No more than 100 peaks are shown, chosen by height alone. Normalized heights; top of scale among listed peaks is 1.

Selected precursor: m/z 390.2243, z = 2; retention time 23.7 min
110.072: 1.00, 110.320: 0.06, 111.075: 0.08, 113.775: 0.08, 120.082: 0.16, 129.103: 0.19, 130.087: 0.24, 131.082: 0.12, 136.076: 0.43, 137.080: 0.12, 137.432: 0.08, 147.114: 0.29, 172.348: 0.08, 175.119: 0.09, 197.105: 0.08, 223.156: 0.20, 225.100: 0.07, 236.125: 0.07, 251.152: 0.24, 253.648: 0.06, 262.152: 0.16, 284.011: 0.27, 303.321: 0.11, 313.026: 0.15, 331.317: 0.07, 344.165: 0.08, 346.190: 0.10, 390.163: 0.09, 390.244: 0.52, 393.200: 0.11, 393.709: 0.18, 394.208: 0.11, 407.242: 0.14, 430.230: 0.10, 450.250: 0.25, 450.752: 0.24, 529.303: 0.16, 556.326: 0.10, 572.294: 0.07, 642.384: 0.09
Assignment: HLVGPEK
How sure: very high
Modified residues: none
Mass error: +0.4 ppm
Measured neutral mass: 778.434 Da
Residues the ladder does not order: P5-E6
Interpreted peaks:
* 110.07 = H immonium
* 111.08 = H immonium 13C
* 129.10 = y1-H2O
* 130.09 = y1-NH3
* 147.11 = y1
* 223.16 = a2
* 251.15 = b2
* 407.24 = b4
* 430.23 = y4
* 529.30 = y5
* 642.38 = y6

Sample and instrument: Proteolysis: trypsin. Fragmentation used: HCD.